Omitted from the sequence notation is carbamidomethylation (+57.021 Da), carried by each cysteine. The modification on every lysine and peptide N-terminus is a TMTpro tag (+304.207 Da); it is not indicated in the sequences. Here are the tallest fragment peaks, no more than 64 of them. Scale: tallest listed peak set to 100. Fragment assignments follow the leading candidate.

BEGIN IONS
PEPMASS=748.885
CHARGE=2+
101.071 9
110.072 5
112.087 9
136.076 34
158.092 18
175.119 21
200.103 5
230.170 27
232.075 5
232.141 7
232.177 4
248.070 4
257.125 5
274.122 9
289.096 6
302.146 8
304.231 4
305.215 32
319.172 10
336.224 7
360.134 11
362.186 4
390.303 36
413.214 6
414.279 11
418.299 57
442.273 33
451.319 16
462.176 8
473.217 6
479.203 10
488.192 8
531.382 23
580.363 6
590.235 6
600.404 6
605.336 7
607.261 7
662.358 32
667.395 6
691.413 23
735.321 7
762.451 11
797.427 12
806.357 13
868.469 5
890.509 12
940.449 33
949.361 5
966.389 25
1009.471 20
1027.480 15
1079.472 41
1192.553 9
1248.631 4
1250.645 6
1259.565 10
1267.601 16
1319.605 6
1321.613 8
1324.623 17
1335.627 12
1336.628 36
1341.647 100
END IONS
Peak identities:
y1 175.12
y2 232.14
y3 319.17
y4 479.20
y5 607.26
y6 735.32
y7 806.36
y8 966.39
y9 1079.47
b1 418.30
b2 531.38
b3 691.41
b4 762.45
b5 890.51
y1-NH3 158.09
y3-NH3 302.15
y4-NH3 462.18
y5-NH3 590.24
y8-NH3 949.36
a1 390.30
internal-CAQ 360.13
internal-ICAQ 473.22
internal-CAQQ 488.19
immonium Q 101.07
immonium R-NH3 112.09
whole tag 305.22
Best match: IICAQQCSGR [99%]
Formula: C54[13C]7H106N18[15N]2O19S2; Calculated mass: 1495.7560 Da; Matched intensity: 43%; Cleavages seen: 9 of 9; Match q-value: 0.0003; Protein match: Epidermal growth factor receptor (EGFR, P00533); Location: 213-222; Stretches of unproven order: none

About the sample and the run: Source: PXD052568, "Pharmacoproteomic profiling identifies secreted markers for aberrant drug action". Sample: Homo sapiens. The study profiled the effects of 46 drugs and 8 tool compounds with different levels of liver-injury concern on the secretome of HepaRG hepatocyte-like cells, using TMT-based proteomics. Intracellular thermal proteome profiling was used to link dysregulated mechanisms to extracellular markers. Conditions of this sample: strain: HepaRG. Proteins were proteolysed with trypsin.